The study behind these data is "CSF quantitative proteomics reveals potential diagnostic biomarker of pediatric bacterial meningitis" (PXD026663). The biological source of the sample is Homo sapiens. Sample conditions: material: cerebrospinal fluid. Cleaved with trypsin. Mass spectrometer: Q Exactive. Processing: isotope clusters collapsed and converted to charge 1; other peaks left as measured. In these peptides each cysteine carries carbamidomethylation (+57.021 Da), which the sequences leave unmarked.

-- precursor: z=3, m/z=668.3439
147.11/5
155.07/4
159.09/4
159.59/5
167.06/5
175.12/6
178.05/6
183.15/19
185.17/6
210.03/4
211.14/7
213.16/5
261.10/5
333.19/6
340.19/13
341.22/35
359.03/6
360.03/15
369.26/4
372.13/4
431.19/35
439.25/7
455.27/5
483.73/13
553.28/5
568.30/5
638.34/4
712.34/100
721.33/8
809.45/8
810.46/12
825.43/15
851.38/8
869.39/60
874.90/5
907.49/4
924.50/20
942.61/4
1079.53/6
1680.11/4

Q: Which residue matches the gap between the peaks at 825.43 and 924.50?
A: Taking the difference yields 99.07, in agreement with valine (V), residue mass 99.07.

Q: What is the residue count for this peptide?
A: Residue count: 18.

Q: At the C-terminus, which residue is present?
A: Lysine (K).

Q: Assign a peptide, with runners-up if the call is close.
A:
1. PLEVEEGDPIVLPCNPPK	99%

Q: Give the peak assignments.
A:
712.34,y6
869.39,b8
341.22,y3
924.50,y8
183.15,a2
825.43,y7
340.19,b3
851.38,b8-18
211.14,b2
439.25,b4
1079.53,b10
185.17,internal IV-28
147.11,y1
568.30,b5
213.16,internal IV
455.27,y4
372.13,internal PCN

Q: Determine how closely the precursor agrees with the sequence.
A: The calculated m/z equals 668.3433; accordingly, the error equals +0.9 ppm.

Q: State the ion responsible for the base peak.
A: Peak m/z 712.34 -> y6: the last 6 residues (PCNPPK), charge 1+.

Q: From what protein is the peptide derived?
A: Neural cell adhesion molecule L1-like protein (CHL1, O00533), residues 140 to 157.